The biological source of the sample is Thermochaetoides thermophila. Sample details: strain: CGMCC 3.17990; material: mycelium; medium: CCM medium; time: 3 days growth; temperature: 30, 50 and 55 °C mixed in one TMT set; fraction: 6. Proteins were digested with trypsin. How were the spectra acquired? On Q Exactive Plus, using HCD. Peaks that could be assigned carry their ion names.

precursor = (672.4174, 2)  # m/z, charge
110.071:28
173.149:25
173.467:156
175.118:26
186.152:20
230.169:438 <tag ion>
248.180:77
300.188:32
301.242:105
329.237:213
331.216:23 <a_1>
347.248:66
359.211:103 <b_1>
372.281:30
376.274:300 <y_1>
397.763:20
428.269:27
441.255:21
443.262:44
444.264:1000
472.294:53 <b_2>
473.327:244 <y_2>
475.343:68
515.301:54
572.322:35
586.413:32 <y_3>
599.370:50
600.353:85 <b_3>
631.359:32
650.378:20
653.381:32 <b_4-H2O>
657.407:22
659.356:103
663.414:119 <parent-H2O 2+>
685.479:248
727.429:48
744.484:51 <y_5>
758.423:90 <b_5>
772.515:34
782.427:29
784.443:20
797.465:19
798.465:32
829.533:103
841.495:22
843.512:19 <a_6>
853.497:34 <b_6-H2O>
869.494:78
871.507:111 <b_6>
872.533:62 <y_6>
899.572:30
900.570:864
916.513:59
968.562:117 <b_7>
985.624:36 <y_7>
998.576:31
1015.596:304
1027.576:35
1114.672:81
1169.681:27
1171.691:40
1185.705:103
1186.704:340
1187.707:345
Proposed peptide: (+229.16)-EIQASLPK(+229.16) (confidence 0.99)
Mods: a TMT 6/10/11-plex tag on the N-terminus and a TMT 6/10/11-plex tag on K8
Chemical formula: C55[13C]8H108N12[15N]2O17
Bonds covered: 6 of 7
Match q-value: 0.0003
Precursor neutral mass: 1342.820 Da
Stretches of unproven order: A4-S5